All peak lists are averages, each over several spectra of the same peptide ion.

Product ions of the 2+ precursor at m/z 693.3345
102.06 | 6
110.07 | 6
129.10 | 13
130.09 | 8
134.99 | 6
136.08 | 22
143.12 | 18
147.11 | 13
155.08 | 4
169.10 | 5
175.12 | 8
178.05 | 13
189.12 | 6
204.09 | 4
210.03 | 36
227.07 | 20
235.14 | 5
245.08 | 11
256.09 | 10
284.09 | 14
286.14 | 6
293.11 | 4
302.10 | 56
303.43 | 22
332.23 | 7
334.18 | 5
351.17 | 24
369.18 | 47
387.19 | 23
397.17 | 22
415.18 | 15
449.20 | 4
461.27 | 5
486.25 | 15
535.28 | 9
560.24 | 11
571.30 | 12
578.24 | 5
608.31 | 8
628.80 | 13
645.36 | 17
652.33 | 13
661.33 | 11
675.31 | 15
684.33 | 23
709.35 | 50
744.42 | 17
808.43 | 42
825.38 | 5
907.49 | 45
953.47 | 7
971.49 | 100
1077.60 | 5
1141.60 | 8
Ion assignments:
102.06	a1
129.10	y1-H2O
130.09	y1-NH3
136.08	Y immonium
147.11	y1
227.07	b2-H2O
245.08	b2
284.09	b3-H2O
286.14	int(DGI)
302.10	b3
332.23	y3
334.18	int(GIY)
387.19	a4
397.17	b4-H2O
415.18	b4
449.20	int(DGIY)
461.27	y4
486.25	y8 2+
560.24	b5-H2O
571.30	y10 2+
578.24	b5
608.31	y5
645.36	y6-CH4SO
661.33	p-CH4SO 2+
684.33	p-H2O 2+
709.35	y6
744.42	y7-CH4SO
808.43	y7
907.49	y8-CH4SO
953.47	y8-H2O
971.49	y8
1077.60	y10-CH4SO
1141.60	y10
Top candidate: EDGIYVTM[+15.9949]EGKK
Certainty: high
Alternative assignments: none
Mods: oxidation on M8; Elemental formula: C59H96N14O22S; Theoretical neutral mass: 1384.6544 Da; Share of listed intensity explained: 70%; Residues whose order the peaks leave open: E1-D2, G10-K11

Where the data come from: Sampled organism(s): Escherichia coli. Spectra were acquired by HCD fragmentation.